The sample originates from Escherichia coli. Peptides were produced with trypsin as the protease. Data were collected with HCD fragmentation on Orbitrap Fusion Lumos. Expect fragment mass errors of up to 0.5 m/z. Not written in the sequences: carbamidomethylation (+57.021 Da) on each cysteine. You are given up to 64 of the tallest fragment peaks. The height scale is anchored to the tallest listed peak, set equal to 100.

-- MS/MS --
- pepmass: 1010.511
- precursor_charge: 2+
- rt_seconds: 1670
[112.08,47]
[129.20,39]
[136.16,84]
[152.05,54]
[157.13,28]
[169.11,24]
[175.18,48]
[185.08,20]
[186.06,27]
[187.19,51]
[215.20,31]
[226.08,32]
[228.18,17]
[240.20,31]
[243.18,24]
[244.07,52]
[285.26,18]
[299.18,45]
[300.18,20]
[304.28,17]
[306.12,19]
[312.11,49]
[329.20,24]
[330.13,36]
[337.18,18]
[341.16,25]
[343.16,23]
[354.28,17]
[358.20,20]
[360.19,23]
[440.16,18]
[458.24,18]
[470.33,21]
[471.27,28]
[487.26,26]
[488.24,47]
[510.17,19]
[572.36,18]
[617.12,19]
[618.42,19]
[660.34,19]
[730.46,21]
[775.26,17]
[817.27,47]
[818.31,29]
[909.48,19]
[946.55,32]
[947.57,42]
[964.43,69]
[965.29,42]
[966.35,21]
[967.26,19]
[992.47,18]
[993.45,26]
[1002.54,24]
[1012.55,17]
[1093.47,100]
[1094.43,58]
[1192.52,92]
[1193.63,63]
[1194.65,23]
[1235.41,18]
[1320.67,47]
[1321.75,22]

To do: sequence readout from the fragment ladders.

The precursor ion at m/z 1010.511 carries charge 2+, so its neutral mass is 2019.007 Da.

Starting from water plus a proton (19.018), the y series reads from the C-terminus:
y1 175.18: +156.16 = R
y3 360.19: +185.01 = a mass that would fit A + N, or G + K/Q
y4 488.24: +128.05 = K/Q
y5 617.12: +128.88 = E
y6 730.46: +113.34 = L/I
y7 817.27: +86.81 = S
y8 964.43: +147.16 = F
y9 1093.47: +129.04 = E
y10 1192.52: +99.05 = V
y11 1320.67: +128.15 = K/Q
How far from the last y ion to MH+? 699.34 = an unassigned stretch

b series, read from the N-terminus, beginning at a proton (1.007):
b2 215.20: +214.19 = a mass that would fit D + V, or L/I + T
b3 329.20: +114.00 = N
b4 458.24: +129.04 = E
b5 572.36: +114.12 = N

Between the cleavages of b 572.36 and y 1320.67, by the precursor mass: 127.99 = K/Q

Together the steps give <gap 214.19>NEN(K/Q)(K/Q)VEFSLE(K/Q)<gap 185.01>R, with each open stretch written as its mass. I and L are not distinguished.

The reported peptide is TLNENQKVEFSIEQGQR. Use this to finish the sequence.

214.19 Da is TL, whose residues add up to 214.132.
185.01 Da is GQ, whose residues add up to 185.080.
Calculated mass 2019.002 Da; observed 2019.007 Da.

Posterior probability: 99%
What each peak is: 157.13: y1-H2O, 175.18: y1, 187.19: a2, 215.20: b2, 312.11: b3-NH3, 329.20: b3, 343.16: y3-NH3, 360.19: y3, 440.16: b4-H2O, 458.24: b4, 471.27: y4-NH3, 488.24: y4, 572.36: b5, 617.12: y5, 730.46: y6, 817.27: y7, 818.31: y7 M+1, 909.48: b8-H2O, 964.43: y8, 965.29: y8 M+1, 1093.47: y9, 1094.43: y9 M+1, 1192.52: y10, 1193.63: y10 M+1, 1320.67: y11, 1321.75: y11 M+1